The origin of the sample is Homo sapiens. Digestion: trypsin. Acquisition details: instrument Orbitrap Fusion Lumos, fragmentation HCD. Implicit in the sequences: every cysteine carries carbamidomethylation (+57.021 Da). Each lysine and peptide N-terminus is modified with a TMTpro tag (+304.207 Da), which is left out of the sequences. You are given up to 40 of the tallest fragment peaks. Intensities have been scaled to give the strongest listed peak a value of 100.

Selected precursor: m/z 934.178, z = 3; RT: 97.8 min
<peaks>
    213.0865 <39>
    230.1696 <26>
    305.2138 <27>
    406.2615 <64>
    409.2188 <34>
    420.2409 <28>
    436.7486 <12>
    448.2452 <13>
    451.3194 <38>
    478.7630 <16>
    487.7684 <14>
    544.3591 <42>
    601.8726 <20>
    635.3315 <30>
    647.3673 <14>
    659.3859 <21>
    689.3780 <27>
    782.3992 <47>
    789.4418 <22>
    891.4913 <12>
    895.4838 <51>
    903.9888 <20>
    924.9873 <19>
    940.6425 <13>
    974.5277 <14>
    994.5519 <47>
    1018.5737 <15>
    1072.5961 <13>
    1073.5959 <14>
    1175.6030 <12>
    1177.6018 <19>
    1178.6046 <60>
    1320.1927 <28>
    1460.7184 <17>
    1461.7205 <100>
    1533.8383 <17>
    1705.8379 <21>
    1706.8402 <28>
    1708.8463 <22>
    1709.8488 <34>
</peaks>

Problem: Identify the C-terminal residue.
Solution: K (lysine).

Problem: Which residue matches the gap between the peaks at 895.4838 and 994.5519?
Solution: A residue mass of 99.0684, that of valine (V), matches the observed gap of 99.0681.

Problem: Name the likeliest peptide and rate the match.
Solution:
1. DSQFLVSSVTDDDFGKK [near certain]

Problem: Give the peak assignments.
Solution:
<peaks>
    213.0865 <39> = ?
    230.1696 <26> = ?
    305.2138 <27> = cleaved tag
    406.2615 <64> = ?
    409.2188 <34> = ?
    420.2409 <28> = b1
    436.7486 <12> = ?
    448.2452 <13> = ?
    451.3194 <38> = y1
    478.7630 <16> = ?
    487.7684 <14> = ?
    544.3591 <42> = y4²⁺
    601.8726 <20> = y5²⁺
    635.3315 <30> = b3
    647.3673 <14> = ?
    659.3859 <21> = y6²⁺
    689.3780 <27> = ?
    782.3992 <47> = b4
    789.4418 <22> = ?
    891.4913 <12> = ?
    895.4838 <51> = b5
    903.9888 <20> = y11²⁺
    924.9873 <19> = ?
    940.6425 <13> = y3
    974.5277 <14> = ?
    994.5519 <47> = b6
    1018.5737 <15> = ?
    1072.5961 <13> = ?
    1073.5959 <14> = ?
    1175.6030 <12> = b16²⁺
    1177.6018 <19> = ?
    1178.6046 <60> = ?
    1320.1927 <28> = ?
    1460.7184 <17> = ?
    1461.7205 <100> = ?
    1533.8383 <17> = y8
    1705.8379 <21> = ?
    1706.8402 <28> = ?
    1708.8463 <22> = ?
    1709.8488 <34> = ?
</peaks>

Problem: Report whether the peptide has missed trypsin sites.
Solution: 1, C-terminal to K16.

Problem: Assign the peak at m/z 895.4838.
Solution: Assignment for m/z 895.4838: b5, i.e. the first 5 residues (DSQFL), charge 1+.

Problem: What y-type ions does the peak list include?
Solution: y1, y3, y4, y5, y6, y8 and y11.

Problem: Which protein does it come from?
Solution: NF-X1-type zinc finger protein NFXL1 (NFXL1, Q6ZNB6), residues 194 to 210.